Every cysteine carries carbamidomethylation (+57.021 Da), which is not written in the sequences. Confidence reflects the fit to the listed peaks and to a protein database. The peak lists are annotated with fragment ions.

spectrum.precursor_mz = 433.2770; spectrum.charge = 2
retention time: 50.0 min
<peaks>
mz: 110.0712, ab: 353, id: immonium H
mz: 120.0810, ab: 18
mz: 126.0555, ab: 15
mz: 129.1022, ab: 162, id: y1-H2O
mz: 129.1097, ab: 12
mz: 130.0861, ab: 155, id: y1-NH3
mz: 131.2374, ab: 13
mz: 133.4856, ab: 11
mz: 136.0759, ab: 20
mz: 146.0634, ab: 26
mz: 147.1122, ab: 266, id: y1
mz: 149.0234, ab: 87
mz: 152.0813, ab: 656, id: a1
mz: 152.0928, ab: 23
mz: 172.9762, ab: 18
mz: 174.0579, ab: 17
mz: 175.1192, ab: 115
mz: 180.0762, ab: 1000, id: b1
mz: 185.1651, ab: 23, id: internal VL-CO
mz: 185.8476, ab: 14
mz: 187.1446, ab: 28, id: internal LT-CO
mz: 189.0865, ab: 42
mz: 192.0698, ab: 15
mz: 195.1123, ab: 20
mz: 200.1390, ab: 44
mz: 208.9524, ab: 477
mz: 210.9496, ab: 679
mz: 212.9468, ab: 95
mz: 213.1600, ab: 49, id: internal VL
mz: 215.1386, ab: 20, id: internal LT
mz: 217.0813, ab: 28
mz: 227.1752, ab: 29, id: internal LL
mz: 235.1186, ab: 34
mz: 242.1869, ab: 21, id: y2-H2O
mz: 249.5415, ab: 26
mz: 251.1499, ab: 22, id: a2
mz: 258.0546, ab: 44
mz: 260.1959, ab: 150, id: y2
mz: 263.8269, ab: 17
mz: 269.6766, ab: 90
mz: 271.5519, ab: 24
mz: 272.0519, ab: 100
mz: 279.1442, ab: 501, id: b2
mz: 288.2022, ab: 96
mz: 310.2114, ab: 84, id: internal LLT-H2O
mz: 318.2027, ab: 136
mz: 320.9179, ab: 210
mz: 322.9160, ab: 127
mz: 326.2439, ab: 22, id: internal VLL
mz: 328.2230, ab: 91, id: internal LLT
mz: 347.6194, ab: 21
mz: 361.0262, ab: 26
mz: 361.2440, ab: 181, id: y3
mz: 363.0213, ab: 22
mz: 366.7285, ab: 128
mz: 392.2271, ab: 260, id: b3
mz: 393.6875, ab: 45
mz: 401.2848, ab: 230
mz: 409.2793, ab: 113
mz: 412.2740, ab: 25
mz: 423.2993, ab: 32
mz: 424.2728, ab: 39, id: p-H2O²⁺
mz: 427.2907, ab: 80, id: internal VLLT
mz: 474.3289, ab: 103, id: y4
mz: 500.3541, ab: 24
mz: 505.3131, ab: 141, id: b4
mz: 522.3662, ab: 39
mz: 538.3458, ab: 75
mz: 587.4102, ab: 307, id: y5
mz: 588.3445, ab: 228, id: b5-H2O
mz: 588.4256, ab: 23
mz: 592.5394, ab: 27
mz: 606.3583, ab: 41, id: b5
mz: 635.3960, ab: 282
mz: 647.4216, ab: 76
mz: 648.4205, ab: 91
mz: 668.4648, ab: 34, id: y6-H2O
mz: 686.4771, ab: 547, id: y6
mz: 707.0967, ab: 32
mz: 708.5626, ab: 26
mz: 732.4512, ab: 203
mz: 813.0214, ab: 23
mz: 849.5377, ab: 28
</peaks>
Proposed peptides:
1) (ac)-HVLLTIK (confidence 0.70)
2) (ac)-HVLLTLK (confidence 0.30)
I/L variants: identical fragment masses.
Precursor neutral mass: 864.539 Da

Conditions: Sample from Homo sapiens. Proteins were cut into peptides with trypsin. The spectra were recorded with HCD fragmentation.